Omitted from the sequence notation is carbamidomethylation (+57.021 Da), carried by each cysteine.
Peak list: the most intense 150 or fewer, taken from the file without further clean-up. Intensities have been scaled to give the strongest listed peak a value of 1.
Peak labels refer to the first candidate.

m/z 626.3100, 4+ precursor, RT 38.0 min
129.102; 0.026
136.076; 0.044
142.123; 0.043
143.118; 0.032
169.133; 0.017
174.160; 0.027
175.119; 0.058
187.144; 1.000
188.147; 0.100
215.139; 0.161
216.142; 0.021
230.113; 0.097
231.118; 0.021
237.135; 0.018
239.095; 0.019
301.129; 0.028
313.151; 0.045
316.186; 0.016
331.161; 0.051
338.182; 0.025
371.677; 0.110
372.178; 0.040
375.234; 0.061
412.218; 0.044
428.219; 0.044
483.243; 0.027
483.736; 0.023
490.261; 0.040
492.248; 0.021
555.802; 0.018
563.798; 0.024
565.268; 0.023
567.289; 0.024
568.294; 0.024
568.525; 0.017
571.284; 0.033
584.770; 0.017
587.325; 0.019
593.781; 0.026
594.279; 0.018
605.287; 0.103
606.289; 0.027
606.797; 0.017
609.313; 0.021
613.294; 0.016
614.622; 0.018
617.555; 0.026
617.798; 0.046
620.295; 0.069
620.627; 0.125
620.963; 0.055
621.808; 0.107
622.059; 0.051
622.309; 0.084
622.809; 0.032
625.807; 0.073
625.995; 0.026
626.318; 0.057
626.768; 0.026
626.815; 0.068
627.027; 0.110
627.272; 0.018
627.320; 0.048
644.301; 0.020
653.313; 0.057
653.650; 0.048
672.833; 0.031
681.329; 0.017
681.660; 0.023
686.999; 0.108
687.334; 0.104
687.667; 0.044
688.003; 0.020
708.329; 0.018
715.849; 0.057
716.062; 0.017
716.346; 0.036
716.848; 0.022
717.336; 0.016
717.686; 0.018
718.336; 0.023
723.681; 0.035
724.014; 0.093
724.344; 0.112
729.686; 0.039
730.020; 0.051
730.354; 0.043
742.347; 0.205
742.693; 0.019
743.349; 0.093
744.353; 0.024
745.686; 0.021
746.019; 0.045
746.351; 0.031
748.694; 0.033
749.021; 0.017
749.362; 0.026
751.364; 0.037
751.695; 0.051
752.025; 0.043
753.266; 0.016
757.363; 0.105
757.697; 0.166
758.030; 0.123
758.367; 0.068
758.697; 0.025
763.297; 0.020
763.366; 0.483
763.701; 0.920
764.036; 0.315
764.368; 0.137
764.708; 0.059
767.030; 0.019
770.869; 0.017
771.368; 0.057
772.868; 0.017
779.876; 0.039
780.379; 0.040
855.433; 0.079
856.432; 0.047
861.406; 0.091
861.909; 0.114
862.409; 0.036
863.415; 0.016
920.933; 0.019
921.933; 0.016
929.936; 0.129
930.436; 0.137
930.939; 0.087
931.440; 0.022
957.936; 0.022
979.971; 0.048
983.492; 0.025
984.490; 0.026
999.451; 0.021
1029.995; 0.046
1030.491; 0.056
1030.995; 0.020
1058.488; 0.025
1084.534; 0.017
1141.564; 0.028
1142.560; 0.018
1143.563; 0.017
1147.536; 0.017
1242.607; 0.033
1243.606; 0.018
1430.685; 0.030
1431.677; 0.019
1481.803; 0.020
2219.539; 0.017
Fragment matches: 175.119 y1, 375.234 y3, 490.261 y4, 605.287 y5, 742.347 y6, 371.677 y6 2+, 855.433 y7, 428.219 y7 2+, 983.492 y8, 492.248 y8 2+, 1084.534 y9, 1141.564 y10, 571.284 y10 2+, 1242.607 y11, 621.808 y11 2+, 1430.685 y13, 715.849 y13 2+, 779.876 y14 2+, 861.406 y15 2+, 929.936 y16 2+, 620.295 y16 3+, 653.313 y17 3+, 1029.995 y18 2+, 686.999 y18 3+, 729.686 y19 3+, 763.366 y20 3+, 215.139 b2, 316.186 b3, 483.243 y8-H2O 2+, 483.736 y8-NH3 2+, 613.294 y11-NH3 2+, 770.869 y14-H2O 2+, 771.368 y14-NH3 2+, 920.933 y16-H2O 2+, 751.364 b14-H2O 2+, 187.144 a2, 622.059 prec-NH3 4+, 230.113 int TQ, 237.135 int VH, 301.129 int HY, 313.151 int TQT-H2O, 331.161 int TQT, 338.182 int TVH, 136.076 immonium Y, 188.147 a2 M+1, 216.142 b2 M+1, 231.118 int TQ M+1, 372.178 y6 2+ M+1, 606.289 y5 M+1, 620.627 y16 3+ M+1, 620.963 y16 3+ M+2, 622.309 prec-NH3 4+ M+1, 653.650 y17 3+ M+1, 687.334 y18 3+ M+1, 687.667 y18 3+ M+2, 688.003 y18 3+ M+3, 716.346 y13 2+ M+1, 716.848 y13 2+ M+2, 730.020 y19 3+ M+1, 730.354 y19 3+ M+2, 743.349 y6 M+1, 744.353 y6 M+2, 763.701 y20 3+ M+1, 764.036 y20 3+ M+2, 764.368 y20 3+ M+3, 780.379 y14 2+ M+1, 856.432 y7 M+1, 861.909 y15 2+ M+1, 862.409 y15 2+ M+2, 930.436 y16 2+ M+1, 930.939 y16 2+ M+2, 931.440 y16 2+ M+3, 984.490 y8 M+1, 1030.491 y18 2+ M+1, 1030.995 y18 2+ M+2, 1142.560 y10 M+1, 1143.563 y10 M+2, 1243.606 y11 M+1, 1431.677 y13 M+1
Putative IDs:
- TITQTVHYQSTTGTQLHDDTVR [99%]
Elemental formula: C105H168N32O39; Calculated monoisotopic mass: 2501.2146 Da; Share of listed intensity explained: 73%; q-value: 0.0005; Observed mass: 2501.211 Da; Residues whose order the peaks leave open: T1-I2, S10-T11, T20-V21

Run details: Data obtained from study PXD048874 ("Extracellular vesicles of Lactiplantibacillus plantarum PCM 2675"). Recorded for this sample: organism: Lactiplantibacillus plantarum; strain: PCM 2675; material: extracellular vesicles; medium: MRS agar. Proteolytic enzyme: trypsin. Note that the instrument was Q Exactive HF.